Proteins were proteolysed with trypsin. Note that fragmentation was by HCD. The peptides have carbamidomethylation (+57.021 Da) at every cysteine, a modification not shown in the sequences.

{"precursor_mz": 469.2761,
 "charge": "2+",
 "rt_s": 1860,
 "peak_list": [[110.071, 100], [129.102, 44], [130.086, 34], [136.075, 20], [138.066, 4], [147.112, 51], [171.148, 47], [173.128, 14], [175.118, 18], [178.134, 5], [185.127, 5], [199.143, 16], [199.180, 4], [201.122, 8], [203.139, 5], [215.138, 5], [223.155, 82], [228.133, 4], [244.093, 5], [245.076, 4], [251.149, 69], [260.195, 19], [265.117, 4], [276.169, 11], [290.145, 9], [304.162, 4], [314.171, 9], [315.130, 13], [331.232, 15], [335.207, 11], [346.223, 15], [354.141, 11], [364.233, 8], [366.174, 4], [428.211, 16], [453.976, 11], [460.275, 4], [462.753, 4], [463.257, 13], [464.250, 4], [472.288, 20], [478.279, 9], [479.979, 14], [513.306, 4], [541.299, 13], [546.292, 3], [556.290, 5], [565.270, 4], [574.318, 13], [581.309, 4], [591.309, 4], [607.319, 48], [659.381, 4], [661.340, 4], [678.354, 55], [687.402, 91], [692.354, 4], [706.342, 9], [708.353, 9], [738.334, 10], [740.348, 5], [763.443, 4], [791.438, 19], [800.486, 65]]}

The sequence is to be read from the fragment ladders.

The 2+ precursor ion, m/z 469.2761, has neutral mass 936.538 Da.

y ions in order from the C-terminus, measured from water plus a proton (19.018):
y1 147.112: +128.094 = K
y2 260.195: +113.083 = L/I
y3 331.232: +71.037 = A
y4 460.275: +129.043 = E
y5 574.318: +114.043 = N
y6 687.402: +113.084 = L/I
y7 800.486: +113.084 = L/I
Intact peptide (MH+) less the final y ion: 137.06 = H

From the N-terminus, the b series, with one proton (1.007) as its origin:
b2 251.149: +250.142 = a gap that could be H + L/I
b3 364.233: +113.084 = L/I
b4 478.279: +114.046 = N
b5 607.319: +129.040 = E
b6 678.354: +71.035 = A
b7 791.438: +113.084 = L/I
The last b ion falls 128.10 short of MH+ minus water, which corresponds to K

HLLNEALK matches; calculated mass 936.539 Da. The ladders do not distinguish L from I.

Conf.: secure
Peak assignments: 110.071 (immonium H) | 129.102 (y1-H2O) | 130.086 (y1-NH3) | 147.112 (y1) | 185.127 (internal AL) | 223.155 (a2) | 228.133 (internal LN) | 244.093 (internal NE) | 251.149 (b2) | 260.195 (y2) | 304.162 (b5^2) | 314.171 (internal EAL) | 315.130 (internal NEA) | 331.232 (y3) | 346.223 (b3-H2O) | 364.233 (b3) | 428.211 (internal LNEA) | 460.275 (y4) | 478.279 (b4) | 574.318 (y5) | 607.319 (b5) | 678.354 (b6) | 687.402 (y6) | 763.443 (a7) | 791.438 (b7) | 800.486 (y7)